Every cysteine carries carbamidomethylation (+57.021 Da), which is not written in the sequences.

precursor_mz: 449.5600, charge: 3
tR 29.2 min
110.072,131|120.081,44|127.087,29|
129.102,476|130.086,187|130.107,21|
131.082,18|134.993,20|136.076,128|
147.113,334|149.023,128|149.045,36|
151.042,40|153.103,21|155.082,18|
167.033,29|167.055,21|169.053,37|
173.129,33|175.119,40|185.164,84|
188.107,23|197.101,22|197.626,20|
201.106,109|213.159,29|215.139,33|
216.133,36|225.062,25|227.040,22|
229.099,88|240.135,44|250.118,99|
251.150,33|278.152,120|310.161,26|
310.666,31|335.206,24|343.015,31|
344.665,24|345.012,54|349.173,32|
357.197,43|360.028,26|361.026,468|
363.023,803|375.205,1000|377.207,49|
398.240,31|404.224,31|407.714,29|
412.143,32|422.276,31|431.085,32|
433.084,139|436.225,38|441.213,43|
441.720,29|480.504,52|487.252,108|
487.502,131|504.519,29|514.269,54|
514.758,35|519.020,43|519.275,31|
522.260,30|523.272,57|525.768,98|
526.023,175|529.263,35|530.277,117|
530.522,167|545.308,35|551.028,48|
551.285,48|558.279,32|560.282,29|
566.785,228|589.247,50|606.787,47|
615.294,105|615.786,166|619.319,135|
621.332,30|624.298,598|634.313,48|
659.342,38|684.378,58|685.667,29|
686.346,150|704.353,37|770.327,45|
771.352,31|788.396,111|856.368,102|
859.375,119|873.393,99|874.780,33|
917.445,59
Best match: VN[Deamidated]SKEENGIPMK [0.99]
Modifications: deamidation on N2 | Theoretical neutral mass: 1345.6548 Da | Bonds covered: 11 of 11 | Protein: Inorganic pyrophosphatase 2, mitochondrial (PPA2, Q9H2U2) | Location: 70-81 | Precursor neutral mass: 1345.658 Da
What each peak is: 129.102 [y1-H2O] | 130.086 [y1-NH3] | 130.107 [y1-H2O 13C] | 147.113 [y1] | 188.107 [y3(2+)] | 278.152 [y2] | 344.665 [b6(2+)] | 357.197 [y3-H2O] | 375.205 [y3] | 514.269 [y9-H2O(2+)] | 514.758 [y9-NH3(2+)] | 523.272 [y9(2+)] | 545.308 [y5] | 558.279 [y10-NH3(2+)] | 566.785 [y10(2+)] | 615.294 [y11-H2O(2+)] | 615.786 [y11-NH3(2+)] | 624.298 [y11(2+)] | 659.342 [y6] | 788.396 [y7] | 859.375 [b8] | 917.445 [y8]

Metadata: The sample analysed here came from Homo sapiens. Proteins were subjected to digestion with trypsin. Fragmented by HCD.